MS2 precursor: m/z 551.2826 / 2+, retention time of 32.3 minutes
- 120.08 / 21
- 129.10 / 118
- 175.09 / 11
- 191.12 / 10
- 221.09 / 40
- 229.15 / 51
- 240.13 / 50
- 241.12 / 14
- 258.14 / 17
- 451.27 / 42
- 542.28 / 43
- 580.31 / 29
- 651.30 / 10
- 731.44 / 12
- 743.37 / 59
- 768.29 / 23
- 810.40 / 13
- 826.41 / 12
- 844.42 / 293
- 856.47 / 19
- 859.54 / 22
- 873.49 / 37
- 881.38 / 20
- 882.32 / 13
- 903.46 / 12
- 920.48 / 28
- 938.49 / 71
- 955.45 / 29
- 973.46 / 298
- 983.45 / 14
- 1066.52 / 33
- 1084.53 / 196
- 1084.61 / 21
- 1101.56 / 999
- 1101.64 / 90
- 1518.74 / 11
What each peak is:
ion	m/z
y3	451.27
y4	580.31
y5	743.37
y6	844.42
y7	973.46
b2	258.14
b5	651.30
b7	920.48
y6-H2O	826.41
y7-H2O	955.45
b2-H2O	240.13
b2-NH3	241.12
b7-NH3	903.46
precursor-H2O^2	542.28
precursor	1101.56
Best hit: KETYELRY
ID confidence: 0.99
Lower-ranked matches: n/a
Modifications: none | Elemental formula: C50H76N12O16 | Protein: Ribosomal protein eL22-like (RPL22L1, Q6P5R6) | Protein positions: 101-108 | Protein's organism: Homo sapiens | Stretches of unproven order: L6-R7

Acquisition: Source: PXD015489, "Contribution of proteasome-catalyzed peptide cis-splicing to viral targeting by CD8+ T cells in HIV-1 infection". Sample origin: Homo sapiens. The peptides were not produced by a protease digestion step. The measurements were made on Orbitrap Fusion Lumos.